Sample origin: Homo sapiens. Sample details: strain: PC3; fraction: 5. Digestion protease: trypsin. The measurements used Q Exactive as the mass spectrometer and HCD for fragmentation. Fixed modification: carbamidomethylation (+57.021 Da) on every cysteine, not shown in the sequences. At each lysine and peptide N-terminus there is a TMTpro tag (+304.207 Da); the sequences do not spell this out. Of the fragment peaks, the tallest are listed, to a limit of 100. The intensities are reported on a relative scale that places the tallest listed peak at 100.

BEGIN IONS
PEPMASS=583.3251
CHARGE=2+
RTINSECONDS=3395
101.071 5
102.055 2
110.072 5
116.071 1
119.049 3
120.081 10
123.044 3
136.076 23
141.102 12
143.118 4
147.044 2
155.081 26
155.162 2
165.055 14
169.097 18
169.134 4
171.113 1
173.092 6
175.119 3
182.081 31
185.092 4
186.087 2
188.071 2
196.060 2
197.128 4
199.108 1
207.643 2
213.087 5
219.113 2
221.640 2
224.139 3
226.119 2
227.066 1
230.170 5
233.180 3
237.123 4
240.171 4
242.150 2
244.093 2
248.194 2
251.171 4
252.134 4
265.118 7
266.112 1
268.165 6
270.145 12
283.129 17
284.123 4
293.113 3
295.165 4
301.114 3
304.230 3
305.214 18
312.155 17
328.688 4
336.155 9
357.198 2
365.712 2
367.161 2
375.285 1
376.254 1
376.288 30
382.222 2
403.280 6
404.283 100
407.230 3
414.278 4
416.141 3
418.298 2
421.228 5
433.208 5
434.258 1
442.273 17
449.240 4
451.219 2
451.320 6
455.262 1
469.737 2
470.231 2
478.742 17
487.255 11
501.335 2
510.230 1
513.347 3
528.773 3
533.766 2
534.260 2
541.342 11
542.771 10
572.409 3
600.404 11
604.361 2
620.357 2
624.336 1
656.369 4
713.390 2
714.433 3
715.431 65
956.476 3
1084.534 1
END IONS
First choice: VPVDPATY, high
PTMs: only the fixed ones
Molecular formula: C48[13C]7H85N9[15N]2O16
Precursor mass error: +0.4 ppm
Matched intensity: 62%
Cleavages seen: 6 of 7
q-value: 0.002
Cleavage: one end was not made by the enzyme
Residues whose order the peaks leave open: P5-A6
Peak assignments:
y1+: 182.081
y2+: 283.129
y4+: 451.219
b1+: 404.283
b2+: 501.335
b3+: 600.404
b4+: 715.431
y2-H2O+: 265.118
y3-H2O+: 336.155
y4-H2O+: 433.208
a1+: 376.288
a3+: 572.409
PA-CO internal: 141.102
AT-H2O internal: 155.081
PA internal: 169.097
PV-CO internal: 169.134
AT internal: 173.092
DP-CO internal: 185.092
PV internal: 197.128
DP internal: 213.087
PAT-H2O internal: 252.134
PAT internal: 270.145
DPA internal: 284.123
PVD internal: 312.155
immonium Y: 136.076
tag ion: 305.214